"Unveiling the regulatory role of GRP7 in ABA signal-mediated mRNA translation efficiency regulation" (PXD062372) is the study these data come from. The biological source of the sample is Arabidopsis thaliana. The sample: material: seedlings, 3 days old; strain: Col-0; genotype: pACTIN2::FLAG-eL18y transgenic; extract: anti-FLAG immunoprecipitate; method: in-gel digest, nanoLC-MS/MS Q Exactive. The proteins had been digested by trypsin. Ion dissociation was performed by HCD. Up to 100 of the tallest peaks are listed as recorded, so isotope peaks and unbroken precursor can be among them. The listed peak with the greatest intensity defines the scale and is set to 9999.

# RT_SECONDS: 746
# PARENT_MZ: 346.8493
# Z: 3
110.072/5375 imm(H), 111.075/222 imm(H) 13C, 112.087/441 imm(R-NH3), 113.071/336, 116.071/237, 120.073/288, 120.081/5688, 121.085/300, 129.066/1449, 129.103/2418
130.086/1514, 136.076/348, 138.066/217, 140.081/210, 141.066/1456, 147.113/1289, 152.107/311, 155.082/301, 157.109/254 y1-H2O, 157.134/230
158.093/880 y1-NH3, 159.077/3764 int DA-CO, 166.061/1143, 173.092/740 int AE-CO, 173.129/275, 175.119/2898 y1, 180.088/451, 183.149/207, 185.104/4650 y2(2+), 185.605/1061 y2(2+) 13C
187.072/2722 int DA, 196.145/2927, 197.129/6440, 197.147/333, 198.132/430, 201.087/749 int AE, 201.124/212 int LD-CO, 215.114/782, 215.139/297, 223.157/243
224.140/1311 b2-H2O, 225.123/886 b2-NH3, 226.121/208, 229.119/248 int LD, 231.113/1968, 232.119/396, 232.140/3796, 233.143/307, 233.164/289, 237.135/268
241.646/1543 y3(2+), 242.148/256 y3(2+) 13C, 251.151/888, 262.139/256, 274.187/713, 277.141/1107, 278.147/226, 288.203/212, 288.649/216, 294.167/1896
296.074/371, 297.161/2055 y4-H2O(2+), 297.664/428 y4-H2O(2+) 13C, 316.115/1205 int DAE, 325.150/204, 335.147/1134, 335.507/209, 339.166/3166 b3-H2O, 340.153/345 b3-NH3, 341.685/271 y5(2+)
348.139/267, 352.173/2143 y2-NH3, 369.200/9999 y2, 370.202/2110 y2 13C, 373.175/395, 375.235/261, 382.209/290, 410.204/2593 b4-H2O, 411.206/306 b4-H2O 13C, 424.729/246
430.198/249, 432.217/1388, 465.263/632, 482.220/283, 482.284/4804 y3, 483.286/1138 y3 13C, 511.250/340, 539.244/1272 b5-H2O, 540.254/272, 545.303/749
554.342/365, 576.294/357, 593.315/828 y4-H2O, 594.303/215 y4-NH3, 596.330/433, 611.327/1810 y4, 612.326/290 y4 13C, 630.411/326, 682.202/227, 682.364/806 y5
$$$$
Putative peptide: QLDAEIH[+57.0215]R, moderate